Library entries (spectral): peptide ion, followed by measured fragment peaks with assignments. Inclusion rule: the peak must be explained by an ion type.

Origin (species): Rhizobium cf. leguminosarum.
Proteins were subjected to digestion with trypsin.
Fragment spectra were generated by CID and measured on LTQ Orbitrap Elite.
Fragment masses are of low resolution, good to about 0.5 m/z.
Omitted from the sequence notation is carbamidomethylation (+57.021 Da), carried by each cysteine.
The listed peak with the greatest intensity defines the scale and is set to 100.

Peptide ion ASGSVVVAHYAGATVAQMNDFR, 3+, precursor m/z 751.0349
1038.84/27 [b21²⁺]
965.78/33 [b20²⁺]
907.79/16 [b19²⁺]
882.20/54 [y7 iso1]
881.20/93 [y7]
864.23/16 [y7-NH3]
851.28/55 [b18²⁺]
811.18/21 [y6 iso1]
810.26/38 [y6]
785.50/23 [b17²⁺]
721.70/43 [b16²⁺]
685.78/18 [b15²⁺]
683.04/17 [y5 iso1]
682.18/52 [y5]
676.76/100 [b15-H2O²⁺]
636.18/24 [b14²⁺]
627.18/46 [b14-H2O²⁺]
585.61/12 [b13²⁺]
576.62/9 [y10²⁺ or b13-H2O²⁺]
552.02/11 [y4 iso1]
551.04/56 [y4]
437.00/13 [y3]
321.93/21 [y2]
Match confidence: almost certain, 99%